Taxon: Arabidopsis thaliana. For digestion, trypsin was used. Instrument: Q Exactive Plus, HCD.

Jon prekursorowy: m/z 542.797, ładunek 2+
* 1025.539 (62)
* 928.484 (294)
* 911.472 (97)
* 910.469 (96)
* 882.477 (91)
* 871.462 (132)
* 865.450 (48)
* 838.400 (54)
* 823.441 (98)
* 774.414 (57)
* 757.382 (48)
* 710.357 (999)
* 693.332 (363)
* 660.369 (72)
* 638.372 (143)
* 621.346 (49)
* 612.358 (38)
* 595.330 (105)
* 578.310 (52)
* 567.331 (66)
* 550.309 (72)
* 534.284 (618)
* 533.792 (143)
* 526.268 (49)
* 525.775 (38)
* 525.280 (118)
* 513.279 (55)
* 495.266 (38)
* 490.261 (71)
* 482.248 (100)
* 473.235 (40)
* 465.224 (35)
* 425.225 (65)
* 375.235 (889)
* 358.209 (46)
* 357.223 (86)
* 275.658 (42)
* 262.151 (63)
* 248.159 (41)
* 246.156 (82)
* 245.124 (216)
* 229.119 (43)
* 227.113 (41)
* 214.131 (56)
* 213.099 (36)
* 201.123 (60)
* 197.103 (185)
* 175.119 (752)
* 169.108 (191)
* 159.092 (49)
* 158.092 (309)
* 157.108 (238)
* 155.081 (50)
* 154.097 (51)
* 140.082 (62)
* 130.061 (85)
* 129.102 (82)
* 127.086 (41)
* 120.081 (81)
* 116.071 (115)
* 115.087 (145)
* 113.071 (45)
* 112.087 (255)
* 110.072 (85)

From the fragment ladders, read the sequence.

The neutral mass is 1083.579 Da for the 2+ precursor at m/z 542.797.

The y ladder begins at 19.018 (water plus a proton) and is read from the C-terminus:
y1 175.119: +156.101 = R
y2 262.151: +87.032 = S
y3 375.235: +113.084 = L/I
y4 490.261: +115.026 = D
y6 660.369: +170.108 = maybe A + V, or G + L/I; order not shown
y7 774.414: +114.045 = N
y8 871.462: +97.048 = P
y9 928.484: +57.022 = G
From: last y ion; to: whole peptide (MH+); difference: 156.10 = R

We read the b series from the N-terminus, starting from a proton (1.007):
b2 214.131: +213.124 = maybe G + R, or N + V; order not shown
b4 425.225: +211.094 = maybe N + P; order not shown
b5 482.248: +57.023 = G
b6 595.330: +113.082 = L/I
b7 710.357: +115.027 = D
b8 823.441: +113.084 = L/I
b9 910.469: +87.028 = S
Gap between the last b ion and the whole peptide (MH+, less water): 156.11 = R

Calculated mass 1083.579 Da; matched peptide RGPNGLDLSR. The steps do not tell L from I, so the letters chosen there are not shown by the ladders.

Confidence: very high, 99%
Matched peaks: 112.087 [imm(R-NH3)]; 127.086 [internal GP-CO]; 155.081 [internal GP]; 157.108 [y_1-H2O]; 158.092 [y_1-NH3]; 175.119 [y_1]; 197.103 [b_2-NH3]; 201.123 [internal LS]; 214.131 [b_2]; 229.119 [internal LD]; 245.124 [y_2-NH3]; 262.151 [y_2]; 357.223 [y_3-H2O]; 358.209 [y_3-NH3]; 375.235 [y_3]; 425.225 [b_4]; 465.224 [b_5-NH3]; 473.235 [y_4-NH3]; 482.248 [b_5]; 490.261 [y_4]; 533.792 [p-H2O^2]; 534.284 [p-NH3^2]; 578.310 [b_6-NH3]; 595.330 [b_6]; 660.369 [y_6]; 693.332 [b_7-NH3]; 710.357 [b_7]; 757.382 [y_7-NH3]; 774.414 [y_7]; 823.441 [b_8]; 871.462 [y_8]; 882.477 [a_9]; 910.469 [b_9]; 911.472 [b_9 M+1]; 928.484 [y_9]